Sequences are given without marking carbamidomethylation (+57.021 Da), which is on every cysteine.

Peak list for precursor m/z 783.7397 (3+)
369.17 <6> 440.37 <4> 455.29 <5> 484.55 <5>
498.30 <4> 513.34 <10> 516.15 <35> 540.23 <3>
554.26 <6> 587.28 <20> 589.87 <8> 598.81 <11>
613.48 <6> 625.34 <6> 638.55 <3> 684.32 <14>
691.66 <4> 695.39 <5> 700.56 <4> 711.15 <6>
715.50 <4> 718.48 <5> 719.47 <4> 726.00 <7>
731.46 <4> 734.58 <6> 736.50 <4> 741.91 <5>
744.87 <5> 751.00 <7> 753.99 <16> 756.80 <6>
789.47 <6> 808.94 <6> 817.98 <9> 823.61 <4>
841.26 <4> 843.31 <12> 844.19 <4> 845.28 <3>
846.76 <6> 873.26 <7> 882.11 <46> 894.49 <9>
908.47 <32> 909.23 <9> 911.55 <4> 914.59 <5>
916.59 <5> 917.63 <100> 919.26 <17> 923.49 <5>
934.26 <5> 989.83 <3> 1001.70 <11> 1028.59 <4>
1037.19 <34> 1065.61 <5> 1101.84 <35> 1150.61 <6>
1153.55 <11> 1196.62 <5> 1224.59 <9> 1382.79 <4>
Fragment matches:
- 516.15: y5+
- 587.28: y6+
- 843.31: y10+
- 1153.55: y14+
- 1224.59: y15+
- 1382.79: y17+
- 513.34: b5+
- 1196.62: b14+
- 598.81: b14++
- 753.99: b18++
- 789.47: b19++
- 817.98: b20++
- 882.11: b22++
- 917.63: b23++
- 1001.70: b25++
- 1037.19: b26++
- 1101.84: b27++
- 498.30: y5-H2O+
- 908.47: b23-H2O++
- 844.19: y10+ 13C
Suggested sequence: KLATVPTGGAASAAPAAAAGGAAPAAEE
Reliability: 99%
Intensity explained: 62%
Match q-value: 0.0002
Organism: Schizosaccharomyces pombe
Neutral mass: 2348.197 Da

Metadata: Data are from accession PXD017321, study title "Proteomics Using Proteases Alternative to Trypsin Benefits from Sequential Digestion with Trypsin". The material is from Schizosaccharomyces pombe OY26. Recorded for this sample: strain: oy26; material: whole cell lysate; extract: in-gel digest with GluC. The peptides come from proteins digested with Glu-C. MS/MS on LTQ Orbitrap Elite, fragmentation by CID. MS2 resolution: low (0.5 m/z tolerance).